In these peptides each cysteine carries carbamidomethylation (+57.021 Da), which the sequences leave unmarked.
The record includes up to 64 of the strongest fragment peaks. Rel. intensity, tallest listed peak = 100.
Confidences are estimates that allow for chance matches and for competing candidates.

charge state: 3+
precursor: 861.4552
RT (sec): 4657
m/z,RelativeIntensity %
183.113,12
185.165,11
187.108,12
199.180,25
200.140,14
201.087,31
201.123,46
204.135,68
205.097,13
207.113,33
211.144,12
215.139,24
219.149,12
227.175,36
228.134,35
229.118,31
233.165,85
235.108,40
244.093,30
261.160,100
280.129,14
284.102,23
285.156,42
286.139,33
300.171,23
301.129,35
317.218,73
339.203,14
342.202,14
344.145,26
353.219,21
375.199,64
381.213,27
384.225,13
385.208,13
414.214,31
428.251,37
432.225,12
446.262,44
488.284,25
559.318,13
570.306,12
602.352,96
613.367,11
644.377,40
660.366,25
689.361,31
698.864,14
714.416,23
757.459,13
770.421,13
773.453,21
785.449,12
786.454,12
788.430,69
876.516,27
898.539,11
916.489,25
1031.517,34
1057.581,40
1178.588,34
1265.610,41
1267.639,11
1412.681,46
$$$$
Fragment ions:
204.135  y2+
317.218  y3+
446.262  y4+
602.352  y6+
788.430  y7+
916.489  y8+
1031.517  y9+
1178.588  y10+
1265.610  y11+
1412.681  y12+
261.160  b2+
488.284  b4+
644.377  b6+
757.459  b7+
1057.581  b9+
187.108  y2-NH3+
428.251  y4-H2O+
770.421  y7-H2O+
233.165  a2+
200.140  internal VQ-CO
201.123  internal VE-CO
207.113  internal FS-CO
228.134  internal VQ
229.118  internal VE
235.108  internal FS
244.093  internal DQ
285.156  internal VQG
286.139  internal GVE
300.171  internal IW
301.129  internal WN
342.202  internal VEL
384.225  internal VQGV
414.214  internal IWN
432.225  internal FVQG
Ranking:
1) IFVQGVIWNIFSFDQWGVELGK (prob. 99%)
Elemental formula: C126H180N28O31
Calculated mass: 2581.3369 Da
Precursor error: +2.6 ppm
Matched intensity: 69%
Cleavages seen: 15 of 21
Protein's organism: Aliivibrio salmonicida
Measured neutral mass: 2581.344 Da
Residues whose order the peaks leave open: I1-F2, V3-Q4, G5-V6, W8-N9, G17-V18, G21-K22

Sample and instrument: The biological material was derived from Aliivibrio salmonicida LFI1238. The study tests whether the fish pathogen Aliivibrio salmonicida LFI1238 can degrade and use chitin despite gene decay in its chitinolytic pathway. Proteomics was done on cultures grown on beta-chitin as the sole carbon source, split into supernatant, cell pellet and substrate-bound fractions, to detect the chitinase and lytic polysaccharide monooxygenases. Cleaved with trypsin. Fragment spectra were generated by HCD and measured on Q Exactive.